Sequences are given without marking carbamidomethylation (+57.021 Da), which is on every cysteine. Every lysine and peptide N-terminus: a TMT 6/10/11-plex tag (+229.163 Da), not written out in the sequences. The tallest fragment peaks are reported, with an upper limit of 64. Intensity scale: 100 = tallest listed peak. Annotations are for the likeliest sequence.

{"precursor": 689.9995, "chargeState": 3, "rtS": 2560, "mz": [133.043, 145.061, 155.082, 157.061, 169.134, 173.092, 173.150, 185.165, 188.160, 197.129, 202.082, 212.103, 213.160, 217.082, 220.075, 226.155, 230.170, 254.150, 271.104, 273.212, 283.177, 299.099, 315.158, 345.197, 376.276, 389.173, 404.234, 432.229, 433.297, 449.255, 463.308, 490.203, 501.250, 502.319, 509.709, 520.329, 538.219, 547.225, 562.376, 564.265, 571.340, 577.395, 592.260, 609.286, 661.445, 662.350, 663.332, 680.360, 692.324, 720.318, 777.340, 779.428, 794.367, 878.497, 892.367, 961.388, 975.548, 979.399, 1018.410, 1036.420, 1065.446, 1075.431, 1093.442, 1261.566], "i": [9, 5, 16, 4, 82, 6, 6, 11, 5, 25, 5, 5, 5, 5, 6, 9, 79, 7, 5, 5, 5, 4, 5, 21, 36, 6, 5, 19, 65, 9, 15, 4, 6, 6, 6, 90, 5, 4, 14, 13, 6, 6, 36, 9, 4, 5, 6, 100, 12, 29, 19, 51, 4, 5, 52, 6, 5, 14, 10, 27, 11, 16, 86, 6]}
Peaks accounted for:
mz,ion
376.28,y1
433.30,y2
520.33,y3
680.36,y4
779.43,y5
878.50,y6
975.55,y7
345.20,b1
432.23,b2
592.26,b3
720.32,b4
777.34,b5
892.37,b6
979.40,b7
1036.42,b8
1093.44,b9
502.32,y3-H2O
662.35,y4-H2O
663.33,y4-NH3
961.39,b7-H2O
1018.41,b8-H2O
1075.43,b9-H2O
404.23,a2
564.27,a3
692.32,a4
1065.45,a9
145.06,int SG
155.08,int GP
169.13,int PV-CO
197.13,int PV
202.08,int SGG
212.10,int GGP
254.15,int GPV
133.04,imm C(cam)
230.17,tag ion
Leading candidate: DSCQGDSGGPVVCSGK
Reliability: 99%
Modified residues: only the fixed ones
Formula: C77[13C]8H140N22[15N]2O31S2
Calculated monoisotopic mass: 2066.9767 Da
Mass error: -0.0 ppm
Cleavages seen: 15 of 15
Species: Bos taurus

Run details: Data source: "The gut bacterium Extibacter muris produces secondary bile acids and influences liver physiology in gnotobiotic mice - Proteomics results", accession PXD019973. The sample comes from Mus musculus. Sample conditions: material: liver. The proteins underwent trypsin digestion. Data were collected on Q Exactive HF.